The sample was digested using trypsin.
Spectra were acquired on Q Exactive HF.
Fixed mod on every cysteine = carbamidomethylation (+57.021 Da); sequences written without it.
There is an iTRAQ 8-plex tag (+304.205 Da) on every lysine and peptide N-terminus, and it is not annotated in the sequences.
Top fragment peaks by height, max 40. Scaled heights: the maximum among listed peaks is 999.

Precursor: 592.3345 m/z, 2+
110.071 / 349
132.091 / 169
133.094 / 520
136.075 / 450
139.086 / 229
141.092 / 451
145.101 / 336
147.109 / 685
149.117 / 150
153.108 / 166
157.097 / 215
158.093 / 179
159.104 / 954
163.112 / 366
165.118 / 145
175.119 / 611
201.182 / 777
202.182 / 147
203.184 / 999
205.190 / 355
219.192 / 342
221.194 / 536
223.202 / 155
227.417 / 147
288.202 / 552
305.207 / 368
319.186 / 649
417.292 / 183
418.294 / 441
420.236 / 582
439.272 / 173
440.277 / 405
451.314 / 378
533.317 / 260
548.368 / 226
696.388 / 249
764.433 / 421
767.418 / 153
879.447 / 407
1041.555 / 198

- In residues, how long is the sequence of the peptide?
  The peptide is 7 residues long.

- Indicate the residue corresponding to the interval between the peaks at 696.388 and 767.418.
  Observed difference: 71.030. Matching residue: alanine (A). Residue mass: 71.037.

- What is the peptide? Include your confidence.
  1. DLYAELR	very high

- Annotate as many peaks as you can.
  y1+ = 175.119; y2+ = 288.202; y6+ = 764.433; b1+ = 420.236; b2+ = 533.317; b3+ = 696.388; b4+ = 767.418; y1-NH3+ = 158.093; Imm-Y = 136.075

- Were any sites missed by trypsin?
  None.

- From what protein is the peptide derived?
  Glypican-1 (GPC1, A0A452G224), residues 143 to 149 (not unique: other genes encoding it, 1).

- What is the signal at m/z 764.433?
  The signal at m/z 764.433 is annotated y6+: the last 6 residues (LYAELR), charge 1+.

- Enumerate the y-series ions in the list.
  y1, y2 and y6.